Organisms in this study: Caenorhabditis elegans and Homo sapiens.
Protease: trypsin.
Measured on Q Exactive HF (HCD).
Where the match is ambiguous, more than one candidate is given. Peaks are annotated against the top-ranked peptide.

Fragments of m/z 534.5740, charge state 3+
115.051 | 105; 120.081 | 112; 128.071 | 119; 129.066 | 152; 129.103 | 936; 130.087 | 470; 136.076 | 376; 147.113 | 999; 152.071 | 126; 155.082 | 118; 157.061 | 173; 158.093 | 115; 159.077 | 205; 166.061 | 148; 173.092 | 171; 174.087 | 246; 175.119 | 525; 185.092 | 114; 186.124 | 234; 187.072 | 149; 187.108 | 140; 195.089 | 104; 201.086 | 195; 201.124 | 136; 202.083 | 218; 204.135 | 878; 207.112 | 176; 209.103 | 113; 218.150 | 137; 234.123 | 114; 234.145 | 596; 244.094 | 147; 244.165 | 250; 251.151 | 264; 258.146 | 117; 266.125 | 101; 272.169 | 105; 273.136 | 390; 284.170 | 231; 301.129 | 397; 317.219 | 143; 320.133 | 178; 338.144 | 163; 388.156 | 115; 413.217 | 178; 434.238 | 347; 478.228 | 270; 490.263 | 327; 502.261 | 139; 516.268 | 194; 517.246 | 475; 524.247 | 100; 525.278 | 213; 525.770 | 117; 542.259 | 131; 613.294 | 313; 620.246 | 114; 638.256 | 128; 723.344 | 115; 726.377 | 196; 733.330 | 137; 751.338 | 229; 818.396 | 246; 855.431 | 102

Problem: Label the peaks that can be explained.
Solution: 129.103 is y(1)-H2O, 130.087 is y(1)-NH3, 147.113 is y(1), 174.087 is a(2), 202.083 is b(2), 207.112 is y(3)++, 284.170 is y(2), 413.217 is y(3), 524.247 is y(4)-H2O, 542.259 is y(4), 613.294 is y(5), 726.377 is y(6), 855.431 is y(7)

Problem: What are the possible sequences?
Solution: NSGENSSAEIAEEHK
Estimated confidence: confident
Close rivals: -